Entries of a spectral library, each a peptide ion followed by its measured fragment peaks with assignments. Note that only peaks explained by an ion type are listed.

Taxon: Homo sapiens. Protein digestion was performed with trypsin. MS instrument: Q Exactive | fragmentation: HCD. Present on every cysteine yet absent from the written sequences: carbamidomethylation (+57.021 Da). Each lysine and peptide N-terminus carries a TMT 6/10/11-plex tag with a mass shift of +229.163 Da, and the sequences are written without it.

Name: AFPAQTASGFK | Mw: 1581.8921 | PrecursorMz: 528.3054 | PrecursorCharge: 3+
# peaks
#1 101.071 = 37 <imm. Q>
#2 120.081 = 24 <imm. F>
#3 145.097 = 7 <internal TA-CO>
#4 159.076 = 3 <internal AS>
#5 169.097 = 4 <internal PA>
#6 173.092 = 4 <internal TA>
#7 212.102 = 15 <internal QT-H2O>
#8 230.113 = 2 <internal QT>
#9 230.169 = 34 <tag ion>
#10 273.211 = 4 <a1>
#11 297.155 = 4 <internal PAQ>
#12 301.206 = 17 <b1>
#13 376.275 = 45 <y1>
#14 420.280 = 6 <a2>
#15 448.275 = 100 <b2>
#16 523.344 = 19 <y2>
#17 545.328 = 7 <b3>
#18 580.365 = 31 <y3>
#19 588.371 = 14 <a4>
#20 616.365 = 72 <b4>
#21 649.388 = 3 <y4-H2O>
#22 667.396 = 53 <y4>
#23 716.428 = 5 <a5>
#24 738.434 = 12 <y5>
#25 744.423 = 18 <b5>
#26 827.462 = 4 <b6-H2O>
#27 839.483 = 7 <y6>
#28 845.473 = 3 <b6>
END
ID confidence: confident, 99%

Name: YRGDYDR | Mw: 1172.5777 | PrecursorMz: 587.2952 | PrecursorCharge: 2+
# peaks
#1 112.087 = 8 <imm. R-NH3>
#2 136.076 = 17 <imm. Y>
#3 157.108 = 2 <y1-H2O>
#4 158.092 = 10 <y1-NH3>
#5 175.119 = 100 <y1>
#6 230.169 = 19 <tag ion>
#7 273.119 = 6 <y2-NH3>
#8 361.194 = 12 <b4²⁺>
#9 393.233 = 5 <b1>
#10 435.196 = 6 <y3-H2O>
#11 436.181 = 2 <y3-NH3>
#12 453.208 = 31 <y3>
#13 500.241 = 12 <b6²⁺>
#14 532.311 = 2 <b2-NH3>
#15 549.336 = 2 <b2>
#16 578.290 = 14 <precursor-H2O²⁺>
#17 578.784 = 39 <precursor-NH3²⁺>
#18 589.330 = 2 <b3-NH3>
#19 606.356 = 2 <b3>
#20 607.245 = 2 <y5-H2O>
#21 625.256 = 6 <y5>
#22 704.355 = 26 <b4-NH3>
#23 721.382 = 17 <b4>
#24 867.418 = 5 <b5-NH3>
#25 884.444 = 5 <b5>
#26 982.440 = 10 <b6-NH3>
#27 999.475 = 17 <b6>
END
ID confidence: confident, 99%

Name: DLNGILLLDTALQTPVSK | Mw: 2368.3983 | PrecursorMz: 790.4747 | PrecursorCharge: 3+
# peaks
#1 101.071 = 8 <imm. Q>
#2 230.169 = 46 <tag ion>
#3 330.218 = 6 <y4²⁺>
#4 342.201 = 6 <internal LLD>
#5 376.275 = 81 <y1>
#6 430.286 = 10 <a2>
#7 463.307 = 46 <y2>
#8 562.376 = 15 <y3>
#9 629.345 = 28 <b4>
#10 659.430 = 100 <y4>
#11 714.433 = 13 <a5>
#12 742.428 = 74 <b5>
#13 760.475 = 28 <y5>
#14 855.512 = 86 <b6>
#15 871.509 = 7 <y6-NH3>
#16 888.533 = 9 <y6>
#17 968.596 = 52 <b7>
#18 1001.613 = 8 <y7>
#19 1081.678 = 9 <b8>
#20 1196.706 = 10 <b9>
END
ID confidence: confident, 99%